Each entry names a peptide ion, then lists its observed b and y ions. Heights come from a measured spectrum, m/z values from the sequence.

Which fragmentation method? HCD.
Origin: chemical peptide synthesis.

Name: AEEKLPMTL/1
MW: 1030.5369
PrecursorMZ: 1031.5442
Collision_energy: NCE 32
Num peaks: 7
201.087 207 b2
233.150 45 y2
330.130 228 b3
458.225 241 b4
461.243 198 y4
571.309 999 b5
574.327 97 y5

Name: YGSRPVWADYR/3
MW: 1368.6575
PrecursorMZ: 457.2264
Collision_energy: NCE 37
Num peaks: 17
175.119 170 y1
221.092 21 b2
232.616 7 b4++
308.124 6 b3
338.182 999 y2
453.209 56 y3
453.727 10 y7++
464.225 38 b4
524.246 74 y4
561.278 17 b5
575.294 18 y9++
603.804 126 y10++
660.346 52 b6
710.326 79 y5
809.394 18 y6
846.426 13 b7
906.447 99 y7

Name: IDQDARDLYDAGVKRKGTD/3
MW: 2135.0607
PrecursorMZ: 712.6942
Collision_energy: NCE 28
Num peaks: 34
134.045 22 y1
229.118 53 b2
235.092 19 y2
352.706 48 y6++
402.240 40 y7++
407.688 26 b7++
420.209 32 y4
430.751 131 y8++
464.230 15 b8++
466.270 999 y9++
472.204 40 b4
523.783 72 y10++
576.310 62 y5
603.275 63 b10++
605.315 44 y11++
638.794 25 b11++
661.857 63 y12++
667.305 30 b12++
797.421 15 y14++
803.473 23 y7
814.369 65 b7
832.939 113 y15++
860.495 109 y8
890.453 40 y16++
922.984 21 b16++
927.453 56 b8
931.532 74 y9
954.482 123 y17++
1011.996 189 y18++
1046.559 72 y10
1090.516 21 b9
1205.543 237 b10
1276.580 24 b11
1333.602 25 b12

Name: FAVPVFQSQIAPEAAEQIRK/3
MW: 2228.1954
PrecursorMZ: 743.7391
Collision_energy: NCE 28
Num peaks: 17
147.113 65 y1
219.113 543 b2
303.214 23 y2
318.181 153 b3
415.234 33 b4
521.288 175 y9++
720.894 104 y13++
784.923 109 y14++
815.473 38 y7
858.457 345 y15++
907.992 76 y16++
956.518 999 y17++
1006.052 52 y18++
1041.569 253 y9
1041.571 253 y19++
1112.606 87 y10
1225.690 33 y11

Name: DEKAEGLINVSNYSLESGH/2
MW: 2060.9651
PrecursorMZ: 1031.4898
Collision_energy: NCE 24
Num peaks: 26
156.077 553 y1
213.098 325 y2
300.130 610 y3
373.172 152 b3
429.173 300 y4
444.209 404 b4
542.257 173 y5
573.251 549 b5
629.289 400 y6
630.273 133 b6
743.357 497 b7
792.352 167 y7
856.441 787 b8
906.395 258 y8
909.455 513 y17++
970.484 198 b9
973.976 710 y18++
993.427 999 y9
1069.552 500 b10
1092.496 366 y10
1156.584 114 b11
1206.539 906 y11
1270.627 56 b12
1319.623 367 y12
1433.691 71 b13
1489.728 131 y14

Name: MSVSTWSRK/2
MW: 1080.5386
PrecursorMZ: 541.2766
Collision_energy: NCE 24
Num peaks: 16
147.113 66 y1
219.080 359 b2
303.214 30 y2
318.148 96 b3
382.706 126 y6++
390.246 150 y3
405.180 94 b4
432.240 552 y7++
468.224 18 b8++
475.756 468 y8++
576.325 327 y4
677.373 357 y5
764.405 999 y6
863.473 357 y7
935.440 82 b8
950.505 318 y8